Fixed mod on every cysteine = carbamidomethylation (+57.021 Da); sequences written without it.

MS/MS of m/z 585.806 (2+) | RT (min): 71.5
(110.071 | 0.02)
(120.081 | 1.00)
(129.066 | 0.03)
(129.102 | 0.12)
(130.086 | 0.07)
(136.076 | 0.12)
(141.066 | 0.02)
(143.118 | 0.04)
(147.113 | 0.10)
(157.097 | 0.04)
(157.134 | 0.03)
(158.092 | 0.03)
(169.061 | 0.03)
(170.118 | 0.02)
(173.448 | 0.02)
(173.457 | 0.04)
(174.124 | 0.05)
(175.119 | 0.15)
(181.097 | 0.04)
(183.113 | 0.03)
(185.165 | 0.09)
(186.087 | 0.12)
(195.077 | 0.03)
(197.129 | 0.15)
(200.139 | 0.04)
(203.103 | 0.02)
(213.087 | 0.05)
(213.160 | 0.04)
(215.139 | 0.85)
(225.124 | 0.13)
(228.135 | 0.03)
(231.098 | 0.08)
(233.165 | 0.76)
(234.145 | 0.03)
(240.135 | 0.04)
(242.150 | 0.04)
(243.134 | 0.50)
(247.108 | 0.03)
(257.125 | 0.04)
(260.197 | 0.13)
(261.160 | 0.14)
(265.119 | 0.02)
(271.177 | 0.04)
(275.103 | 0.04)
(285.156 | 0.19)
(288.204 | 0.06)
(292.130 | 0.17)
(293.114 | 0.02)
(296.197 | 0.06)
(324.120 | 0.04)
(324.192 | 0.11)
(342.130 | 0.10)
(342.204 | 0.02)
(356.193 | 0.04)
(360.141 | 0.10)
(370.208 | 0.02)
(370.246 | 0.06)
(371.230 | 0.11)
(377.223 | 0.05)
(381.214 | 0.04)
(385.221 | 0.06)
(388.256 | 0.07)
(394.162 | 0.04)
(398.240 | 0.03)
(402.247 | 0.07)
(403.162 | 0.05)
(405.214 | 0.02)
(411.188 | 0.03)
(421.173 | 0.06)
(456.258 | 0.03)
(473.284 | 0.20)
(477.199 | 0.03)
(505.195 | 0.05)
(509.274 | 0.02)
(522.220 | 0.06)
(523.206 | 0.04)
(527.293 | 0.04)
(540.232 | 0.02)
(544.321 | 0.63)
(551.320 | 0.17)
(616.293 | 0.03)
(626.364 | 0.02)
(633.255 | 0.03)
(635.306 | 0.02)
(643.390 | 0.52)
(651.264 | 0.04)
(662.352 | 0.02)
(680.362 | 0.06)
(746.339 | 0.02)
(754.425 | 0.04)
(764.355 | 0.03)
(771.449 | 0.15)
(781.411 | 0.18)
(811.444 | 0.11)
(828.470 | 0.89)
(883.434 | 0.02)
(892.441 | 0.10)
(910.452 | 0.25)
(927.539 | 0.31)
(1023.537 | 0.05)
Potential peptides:
* FLETEYQLK - high
Elemental formula: C55H83N11O17 | Theoretical neutral mass: 1169.5968 Da | Bonds covered: 8 of 8 | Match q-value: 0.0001 | Protein match: Uncharacterized protein (HMPREF0397_0383, D5RAZ8) | Taxon: Fusobacterium nucleatum
Explained peaks: y1 at 147.113 | y2 at 260.197 | y3 at 388.256 | y4 at 551.320 | y5 at 680.362 | y6 at 781.411 | y7 at 910.452 | y8 at 1023.537 | b2 at 261.160 | y1-H2O at 129.102 | y1-NH3 at 130.086 | y3-H2O at 370.246 | y3-NH3 at 371.230 | y5-H2O at 662.352 | y7-H2O at 892.441 | a2 at 233.165 | internal-ETE-H2O at 342.130 | internal-ETE at 360.141 | internal-TEY at 394.162 | internal-EYQ-H2O at 403.162 | internal-YQL at 405.214 | internal-EYQ at 421.173 | internal-TEYQ at 522.220 | internal-ETEY at 523.206 | imm(F) at 120.081 | imm(Y) at 136.076
Likely co-fragmented peptide: ELVGQVAANIR/2 at m/z 585.34, with y1 at 175.119 | b2 at 243.134 | y2 at 288.204 | b3 at 342.204 | y3 at 402.247 | y4 at 473.284 | y5 at 544.321 | y6 at 643.390 | y7 at 771.449 | y8 at 828.470 | y9 at 927.539

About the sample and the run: Species sampled: Fusobacterium nucleatum subsp. nucleatum ATCC 23726. The sample: strain: ATCC 23726; material: cells; genome: NZ_CP028109.1. Enzyme: trypsin. Measured on Orbitrap Fusion (HCD).